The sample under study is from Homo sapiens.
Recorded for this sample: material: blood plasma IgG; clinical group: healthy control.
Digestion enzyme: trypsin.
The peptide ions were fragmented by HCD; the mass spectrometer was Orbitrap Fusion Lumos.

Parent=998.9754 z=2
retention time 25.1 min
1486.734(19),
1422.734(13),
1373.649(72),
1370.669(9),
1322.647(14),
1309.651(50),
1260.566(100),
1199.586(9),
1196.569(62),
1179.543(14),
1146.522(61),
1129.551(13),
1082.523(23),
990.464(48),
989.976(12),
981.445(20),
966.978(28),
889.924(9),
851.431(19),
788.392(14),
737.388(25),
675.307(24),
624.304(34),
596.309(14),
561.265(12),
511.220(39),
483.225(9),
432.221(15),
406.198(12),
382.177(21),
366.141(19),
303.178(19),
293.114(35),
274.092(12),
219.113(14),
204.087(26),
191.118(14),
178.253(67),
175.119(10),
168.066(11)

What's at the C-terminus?
Arginine (R)

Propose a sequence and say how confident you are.
AFYEILNM[Oxidation]PNLNEEQR, 0.95

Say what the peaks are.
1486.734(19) y12,
1422.734(13) y12-CH4SO,
1373.649(72) y11,
1370.669(9) ?,
1322.647(14) b11,
1309.651(50) y11-CH4SO,
1260.566(100) y10,
1199.586(9) ?,
1196.569(62) y10-CH4SO,
1179.543(14) ?,
1146.522(61) y9,
1129.551(13) ?,
1082.523(23) y9-CH4SO,
990.464(48) parent-NH3²⁺,
989.976(12) parent-H2O²⁺,
981.445(20) b8-NH3,
966.978(28) parent-CH4SO²⁺,
889.924(9) y14²⁺,
851.431(19) b7,
788.392(14) y6,
737.388(25) b6,
675.307(24) y5,
624.304(34) b5,
596.309(14) a5,
561.265(12) y4,
511.220(39) b4,
483.225(9) a4,
432.221(15) y3,
406.198(12) int(YEI),
382.177(21) b3,
366.141(19) ?,
303.178(19) y2,
293.114(35) int(YE),
274.092(12) ?,
219.113(14) b2,
204.087(26) ?,
191.118(14) a2,
178.253(67) ?,
175.119(10) y1,
168.066(11) ?

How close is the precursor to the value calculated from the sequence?
A theoretical m/z of 998.9753 puts the error at +0.1 ppm.